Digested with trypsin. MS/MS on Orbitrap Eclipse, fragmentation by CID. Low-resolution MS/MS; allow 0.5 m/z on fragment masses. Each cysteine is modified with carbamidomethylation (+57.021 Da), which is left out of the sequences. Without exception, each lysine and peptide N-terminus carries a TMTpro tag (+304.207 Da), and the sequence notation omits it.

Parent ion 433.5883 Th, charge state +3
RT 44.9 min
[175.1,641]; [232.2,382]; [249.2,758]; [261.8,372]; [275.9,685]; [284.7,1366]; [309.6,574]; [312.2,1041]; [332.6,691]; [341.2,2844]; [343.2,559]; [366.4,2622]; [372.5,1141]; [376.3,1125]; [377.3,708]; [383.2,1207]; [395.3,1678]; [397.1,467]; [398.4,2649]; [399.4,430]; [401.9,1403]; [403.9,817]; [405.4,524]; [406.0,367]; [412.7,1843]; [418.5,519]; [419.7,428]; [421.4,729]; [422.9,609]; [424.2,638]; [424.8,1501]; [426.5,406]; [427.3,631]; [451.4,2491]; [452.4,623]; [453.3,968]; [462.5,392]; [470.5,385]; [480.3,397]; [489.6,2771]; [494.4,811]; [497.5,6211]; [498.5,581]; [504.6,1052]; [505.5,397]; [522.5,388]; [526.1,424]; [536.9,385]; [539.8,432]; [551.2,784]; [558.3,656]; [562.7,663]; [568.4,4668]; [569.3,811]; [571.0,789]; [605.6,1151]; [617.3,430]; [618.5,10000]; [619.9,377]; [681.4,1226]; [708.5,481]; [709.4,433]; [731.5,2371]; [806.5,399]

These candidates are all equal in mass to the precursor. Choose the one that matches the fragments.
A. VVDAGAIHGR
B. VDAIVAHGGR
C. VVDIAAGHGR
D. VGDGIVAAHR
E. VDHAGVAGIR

Candidate C. Matching the b and y ions to the spectrum gives 8 for A, 9 for B, 14 for C, 6 for D and 3 for E.

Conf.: high, 99%
Interpreted peaks: 175.1 [y1], 232.2 [y2], 249.2 [y5 2+], 284.7 [y6 2+], 341.2 [y7 2+], 376.3 [a1], 401.9 [b5 2+], 497.5 [y5], 498.5 [y5 iso1], 568.4 [y6], 569.3 [y6 iso1], 618.5 [b3], 681.4 [y7], 731.5 [b4]